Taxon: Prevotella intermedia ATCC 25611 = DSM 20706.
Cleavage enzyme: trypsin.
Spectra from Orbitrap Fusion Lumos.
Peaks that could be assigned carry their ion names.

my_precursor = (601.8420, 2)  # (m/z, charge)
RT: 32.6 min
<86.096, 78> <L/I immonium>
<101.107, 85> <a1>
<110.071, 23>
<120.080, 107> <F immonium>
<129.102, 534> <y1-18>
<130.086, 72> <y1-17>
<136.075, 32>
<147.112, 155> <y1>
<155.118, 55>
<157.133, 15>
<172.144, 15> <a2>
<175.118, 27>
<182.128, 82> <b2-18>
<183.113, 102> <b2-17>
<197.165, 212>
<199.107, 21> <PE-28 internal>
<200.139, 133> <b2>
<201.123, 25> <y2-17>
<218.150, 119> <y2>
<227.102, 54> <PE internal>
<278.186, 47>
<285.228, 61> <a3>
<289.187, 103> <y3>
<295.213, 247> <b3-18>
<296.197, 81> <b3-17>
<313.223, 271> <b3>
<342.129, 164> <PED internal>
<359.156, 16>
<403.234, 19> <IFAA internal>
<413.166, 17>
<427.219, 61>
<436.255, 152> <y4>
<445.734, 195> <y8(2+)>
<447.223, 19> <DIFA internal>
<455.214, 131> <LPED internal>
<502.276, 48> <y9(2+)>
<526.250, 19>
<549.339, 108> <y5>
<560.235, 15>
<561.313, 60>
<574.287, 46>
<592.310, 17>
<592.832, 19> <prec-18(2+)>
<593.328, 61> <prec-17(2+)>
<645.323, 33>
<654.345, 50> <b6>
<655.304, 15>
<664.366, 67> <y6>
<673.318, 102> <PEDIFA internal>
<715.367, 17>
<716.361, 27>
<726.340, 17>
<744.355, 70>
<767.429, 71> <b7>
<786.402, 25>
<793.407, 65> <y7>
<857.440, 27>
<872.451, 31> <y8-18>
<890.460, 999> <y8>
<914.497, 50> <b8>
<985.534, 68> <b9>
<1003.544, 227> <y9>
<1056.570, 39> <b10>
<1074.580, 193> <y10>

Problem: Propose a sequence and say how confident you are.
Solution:
#1 KALPEDIFAAK	secure

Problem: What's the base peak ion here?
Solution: The ion y8 accounts for m/z 890.460: the last 8 residues (PEDIFAAK), charge 1+.

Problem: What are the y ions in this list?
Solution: y1, y2, y3, y4, y5, y6, y7, y8, y9 and y10.

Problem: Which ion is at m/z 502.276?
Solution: The ion y9(2+) accounts for m/z 502.276: the last 9 residues (LPEDIFAAK), charge 2+.

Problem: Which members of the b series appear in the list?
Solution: b2, b3, b6, b7, b8, b9 and b10.